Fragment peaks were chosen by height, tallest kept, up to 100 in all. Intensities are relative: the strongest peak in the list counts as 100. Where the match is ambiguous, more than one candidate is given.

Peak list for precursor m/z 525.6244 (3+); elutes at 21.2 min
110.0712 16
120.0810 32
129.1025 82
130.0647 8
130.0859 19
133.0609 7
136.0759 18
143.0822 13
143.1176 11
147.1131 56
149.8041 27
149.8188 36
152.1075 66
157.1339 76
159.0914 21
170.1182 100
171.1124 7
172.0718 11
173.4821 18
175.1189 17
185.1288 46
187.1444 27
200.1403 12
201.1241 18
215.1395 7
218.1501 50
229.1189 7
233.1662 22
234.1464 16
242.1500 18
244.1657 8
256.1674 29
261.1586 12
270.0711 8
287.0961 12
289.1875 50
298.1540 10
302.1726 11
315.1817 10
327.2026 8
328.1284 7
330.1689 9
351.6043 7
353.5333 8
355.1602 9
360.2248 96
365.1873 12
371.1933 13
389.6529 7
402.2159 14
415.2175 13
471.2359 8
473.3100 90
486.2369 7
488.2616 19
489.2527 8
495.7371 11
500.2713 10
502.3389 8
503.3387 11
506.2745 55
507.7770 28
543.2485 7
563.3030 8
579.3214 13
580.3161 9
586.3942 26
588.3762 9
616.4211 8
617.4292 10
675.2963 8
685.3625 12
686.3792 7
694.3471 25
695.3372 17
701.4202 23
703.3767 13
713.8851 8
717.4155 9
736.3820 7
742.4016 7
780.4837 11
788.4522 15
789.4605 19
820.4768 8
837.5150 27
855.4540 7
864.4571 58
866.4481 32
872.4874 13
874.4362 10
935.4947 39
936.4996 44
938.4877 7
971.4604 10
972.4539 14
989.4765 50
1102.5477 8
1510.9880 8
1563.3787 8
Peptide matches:
1) KWSSK[hydroxyisobutyryl]GNDIIAAAK - 90%
PTMs: hydroxyisobutyrylation on K5
Bonds covered: 11 of 13
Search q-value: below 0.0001
Source protein: Vinculin (Vcl, Q64727)
Protein positions: 911-924
Organism: Mus musculus
Observed mass: 1573.851 Da
Residues the ladder does not order: K1-W2, G6-N7
Peak labels:
y1-18 129.1025
y1-17 130.0859
y1 147.1131
imm W 159.0914
y2-18 200.1403
y2-17 201.1241
y2 218.1501
internal-IAA 256.1674
y3 289.1875
b2-17 298.1540
b2 315.1817
internal-IAAA 327.2026
y4 360.2248
b3 402.2159
b4-18 471.2359
y5 473.3100
b8-18^2+ 486.2369
b4 489.2527
y6 586.3942
b5-18 685.3625
y7 701.4202
b5 703.3767
y9-17 855.4540
y9 872.4874
b7 874.4362
b8-18 971.4604
b8-17 972.4539
b8 989.4765
b9 1102.5477

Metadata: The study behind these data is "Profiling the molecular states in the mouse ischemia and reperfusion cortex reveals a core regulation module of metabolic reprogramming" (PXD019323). The sample is from Mus musculus. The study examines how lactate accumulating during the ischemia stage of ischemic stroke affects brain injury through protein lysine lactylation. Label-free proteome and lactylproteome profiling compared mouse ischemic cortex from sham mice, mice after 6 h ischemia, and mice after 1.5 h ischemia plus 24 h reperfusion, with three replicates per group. Peptides were generated by digestion with trypsin. The spectra come from Q Exactive Plus, and fragmentation was by HCD.